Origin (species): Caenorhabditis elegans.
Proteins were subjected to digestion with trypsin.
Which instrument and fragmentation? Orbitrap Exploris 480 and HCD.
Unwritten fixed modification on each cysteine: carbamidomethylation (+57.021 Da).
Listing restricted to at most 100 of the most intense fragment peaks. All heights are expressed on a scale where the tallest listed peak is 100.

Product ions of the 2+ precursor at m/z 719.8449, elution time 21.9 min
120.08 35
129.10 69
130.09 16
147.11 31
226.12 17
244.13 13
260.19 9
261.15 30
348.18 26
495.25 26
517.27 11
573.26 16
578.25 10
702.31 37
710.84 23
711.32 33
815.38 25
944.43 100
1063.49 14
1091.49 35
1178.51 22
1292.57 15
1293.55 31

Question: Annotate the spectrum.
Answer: 147.11: y1 +K | 261.15: y2 +N | 348.18: y3 +S | 495.25: y4 +F | 573.26: b5 | 815.38: b7 +EL | 944.43: b8 +E | 1091.49: b9 +F | 1292.57: b11 +SN | 129.10: y1-18 | 130.09: y1-17 | 244.13: y2-17 | 710.84: parent-18^2 | 711.32: parent-17^2 | 120.08: immonium F

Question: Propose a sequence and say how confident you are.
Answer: RSEAEELEFSNK
Conf.: almost certain, 99%
Runners-up: n/a

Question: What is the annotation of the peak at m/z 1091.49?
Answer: m/z 1091.49 corresponds to b9, i.e. the first 9 residues (RSEAEELEF), charge 1+.

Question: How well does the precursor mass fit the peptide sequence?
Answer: Calculated m/z 719.8441 implies an error of +1.2 ppm.

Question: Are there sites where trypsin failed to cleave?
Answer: Cleavage did not occur after R1; the total is 1.

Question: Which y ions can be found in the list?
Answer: y1, y2, y3 and y4.